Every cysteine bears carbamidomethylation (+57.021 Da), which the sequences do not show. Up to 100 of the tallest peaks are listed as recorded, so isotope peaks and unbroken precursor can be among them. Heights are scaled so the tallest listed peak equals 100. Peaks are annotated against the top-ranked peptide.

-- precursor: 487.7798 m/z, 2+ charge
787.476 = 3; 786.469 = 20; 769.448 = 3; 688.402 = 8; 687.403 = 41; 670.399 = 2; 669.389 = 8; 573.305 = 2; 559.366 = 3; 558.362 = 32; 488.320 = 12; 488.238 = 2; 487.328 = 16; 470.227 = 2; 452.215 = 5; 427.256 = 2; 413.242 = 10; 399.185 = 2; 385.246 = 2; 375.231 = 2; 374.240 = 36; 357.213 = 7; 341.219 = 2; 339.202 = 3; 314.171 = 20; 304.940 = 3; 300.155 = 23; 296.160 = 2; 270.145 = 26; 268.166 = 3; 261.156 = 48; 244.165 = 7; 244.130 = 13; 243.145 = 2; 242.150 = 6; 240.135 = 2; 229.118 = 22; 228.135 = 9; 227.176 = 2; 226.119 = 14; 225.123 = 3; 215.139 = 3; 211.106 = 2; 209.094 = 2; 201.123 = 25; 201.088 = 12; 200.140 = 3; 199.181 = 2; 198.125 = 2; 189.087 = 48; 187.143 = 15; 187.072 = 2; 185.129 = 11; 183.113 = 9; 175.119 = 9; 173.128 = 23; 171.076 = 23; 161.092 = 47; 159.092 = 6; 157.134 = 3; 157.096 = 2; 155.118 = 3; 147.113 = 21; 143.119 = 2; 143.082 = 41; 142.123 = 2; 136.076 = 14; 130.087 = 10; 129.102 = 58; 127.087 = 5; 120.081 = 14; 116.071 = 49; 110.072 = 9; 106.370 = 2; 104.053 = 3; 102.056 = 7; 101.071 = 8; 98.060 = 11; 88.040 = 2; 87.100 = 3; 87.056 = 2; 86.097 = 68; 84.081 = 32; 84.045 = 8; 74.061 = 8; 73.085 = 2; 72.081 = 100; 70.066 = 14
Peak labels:
147.11: y1 +K
261.16: y2 +N
374.24: y3 +L
244.17: y4++ +I
558.36: y5 +A
687.40: y6 +E
786.47: y7 +V
189.09: b2 +ST
129.10: y1-H2O
130.09: y1-NH3
243.15: y2-H2O
244.13: y2-NH3
357.21: y3-NH3
669.39: y6-H2O
769.45: y7-NH3
171.08: b2-H2O
270.15: b3-H2O
399.19: b4-H2O
470.23: b5-H2O
161.09: a2
157.13: internal AI-CO
173.13: internal TV-CO
183.11: internal TV-H2O
185.13: internal AI
199.18: internal IL-CO
200.14: internal LN-CO
201.09: internal EA
201.12: internal TV
211.11: internal VE-H2O
227.18: internal IL
228.14: internal LN
229.12: internal VE
296.16: internal EAI-H2O
300.16: internal VEA
314.17: internal EAI
341.22: internal ILN
413.24: internal VEAI
427.26: internal EAIL
72.08: imm. V
74.06: imm. T
84.05: imm. E-H2O
84.08: imm. K-NH3
86.10: imm. L/I
87.06: imm. N
102.06: imm. E
73.09: imm. V 13C
87.10: imm. L/I 13C
559.37: y5 13C
688.40: y6 13C
787.48: y7 13C
Rank 1: STVEAILNK
Confidence in the match: confident
Formula: C42H75N11O15; Error: +0.7 ppm; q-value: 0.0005; Source protein: PPM-type phosphatase domain-containing protein (DPMN_093680, A0A9D4L4B5); Protein positions: 358-366; Organism: Dreissena polymorpha; Order taken from the database: S1-T2

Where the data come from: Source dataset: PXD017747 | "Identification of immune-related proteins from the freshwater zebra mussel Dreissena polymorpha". The sample comes from Dreissena polymorpha. Protease used: trypsin. Instrument for these spectra: Q Exactive HF.